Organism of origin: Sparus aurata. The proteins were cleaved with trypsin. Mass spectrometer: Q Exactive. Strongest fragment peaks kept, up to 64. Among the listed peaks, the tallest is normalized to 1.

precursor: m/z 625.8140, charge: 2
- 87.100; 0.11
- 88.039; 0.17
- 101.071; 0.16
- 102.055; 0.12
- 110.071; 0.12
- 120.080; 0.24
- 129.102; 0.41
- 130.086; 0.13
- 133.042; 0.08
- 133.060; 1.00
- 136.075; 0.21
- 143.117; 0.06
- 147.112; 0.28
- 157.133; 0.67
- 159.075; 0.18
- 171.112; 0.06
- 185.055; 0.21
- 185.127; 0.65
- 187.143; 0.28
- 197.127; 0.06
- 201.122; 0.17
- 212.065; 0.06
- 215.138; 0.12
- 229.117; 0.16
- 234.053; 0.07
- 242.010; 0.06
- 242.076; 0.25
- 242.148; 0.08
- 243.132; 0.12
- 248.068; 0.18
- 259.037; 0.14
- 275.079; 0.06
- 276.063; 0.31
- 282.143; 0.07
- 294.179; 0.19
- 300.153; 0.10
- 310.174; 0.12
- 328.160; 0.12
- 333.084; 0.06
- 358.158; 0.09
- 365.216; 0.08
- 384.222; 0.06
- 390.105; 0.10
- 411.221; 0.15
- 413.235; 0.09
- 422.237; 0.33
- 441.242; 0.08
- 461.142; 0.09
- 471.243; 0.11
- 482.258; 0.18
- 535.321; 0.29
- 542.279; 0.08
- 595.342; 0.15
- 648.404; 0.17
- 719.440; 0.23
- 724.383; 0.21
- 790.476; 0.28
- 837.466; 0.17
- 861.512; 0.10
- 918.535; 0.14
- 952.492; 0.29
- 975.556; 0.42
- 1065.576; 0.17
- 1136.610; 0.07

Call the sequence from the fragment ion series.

The neutral mass calculated from the precursor m/z 625.8140 and charge 2+ is 1249.613 Da.

Take water plus a proton (19.018) as the start and read the y series from the C-terminus:
y1 147.112: +128.094 = K
y2 294.179: +147.067 = F
y3 365.216: +71.037 = A
y4 422.237: +57.021 = G
y5 535.321: +113.084 = L/I
y6 648.404: +113.083 = L/I
y7 719.440: +71.036 = A
y8 790.476: +71.036 = A
y9 861.512: +71.036 = A
y10 918.535: +57.023 = G
y11 975.556: +57.021 = G
From the final y ion to the whole peptide (MH+): 275.06 = a gap (could be C(+57.02) + D, in either order)

b series read N-terminus first; origin at a proton (1.007):
b2 276.063: +275.056 = a gap (could be C(+57.02) + D, in either order)
b3 333.084: +57.021 = G
b4 390.105: +57.021 = G
b5 461.142: +71.037 = A

What the steps support is [275.056 Da]GGAAALLGAFK; they leave the rest open. L stands for leucine or isoleucine, which have the same mass.

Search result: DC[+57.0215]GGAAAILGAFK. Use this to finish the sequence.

275.056: DC[+57.0215], 275.058 by calculation
Its calculated mass is 1249.613 Da, and the precursor gives 1249.613.

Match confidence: very high, 99%
Interpreted peaks: a1 88.039, imm F 120.080, y1-18 129.102, y1-17 130.086, imm C(cam) 133.042, y1 147.112, int(LGA) 242.148, a2 248.068, int(C[+57.0215]GG) 275.079, b2 276.063, y2 294.179, b3 333.084, y3 365.216, b4 390.105, y4 422.237, b5 461.142, y5 535.321, y6 648.404, y7 719.440, y8 790.476, y9 861.512, y10 918.535, y11 975.556